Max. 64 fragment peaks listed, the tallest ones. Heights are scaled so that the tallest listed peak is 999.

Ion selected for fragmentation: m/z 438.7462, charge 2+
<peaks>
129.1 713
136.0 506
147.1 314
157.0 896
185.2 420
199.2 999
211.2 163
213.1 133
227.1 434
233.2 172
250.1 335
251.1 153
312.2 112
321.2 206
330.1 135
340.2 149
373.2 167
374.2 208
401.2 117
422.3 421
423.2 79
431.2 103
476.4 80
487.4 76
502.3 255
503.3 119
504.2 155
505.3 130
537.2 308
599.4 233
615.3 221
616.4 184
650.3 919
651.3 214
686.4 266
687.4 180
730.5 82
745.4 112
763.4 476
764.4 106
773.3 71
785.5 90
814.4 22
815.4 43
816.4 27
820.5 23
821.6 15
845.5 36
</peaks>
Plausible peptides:
1. ILLDTACK (confidence 99%)
Elemental formula: C38H69N9O12S
Monoisotopic mass: 875.4786 Da
Bonds covered: 7 of 7
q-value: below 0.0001
Source protein: WD repeat-containing protein 81 (Wdr81, Q5ND34)
Observed mass: 875.478 Da
Residues whose order the peaks leave open: none
Fragment annotation:
<peaks>
129.1 713 = y1-H2O
136.0 506 = none
147.1 314 = y1
157.0 896 = none
185.2 420 = none
199.2 999 = a2
211.2 163 = none
213.1 133 = none
227.1 434 = b2
233.2 172 = y2-NH3
250.1 335 = y2
251.1 153 = none
312.2 112 = a3
321.2 206 = y3
330.1 135 = none
340.2 149 = b3
373.2 167 = none
374.2 208 = none
401.2 117 = none
422.3 421 = y4
423.2 79 = y4+i
431.2 103 = none
476.4 80 = none
487.4 76 = none
502.3 255 = none
503.3 119 = none
504.2 155 = none
505.3 130 = none
537.2 308 = y5
599.4 233 = a6
615.3 221 = none
616.4 184 = none
650.3 919 = y6
651.3 214 = y6+i
686.4 266 = none
687.4 180 = none
730.5 82 = b7
745.4 112 = y7-H2O
763.4 476 = y7
764.4 106 = y7+i
773.3 71 = none
785.5 90 = none
814.4 22 = none
815.4 43 = none
816.4 27 = none
820.5 23 = none
821.6 15 = none
845.5 36 = none
</peaks>

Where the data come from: The sample originates from Mus musculus. Recorded for this sample: strain: Swiss; material: brain synaptic membrane fraction; time: postnatal day 15. Protein digestion was performed with trypsin. Spectra were recorded on Orbitrap Fusion using HCD fragmentation. Fragment tolerance: 0.5 m/z.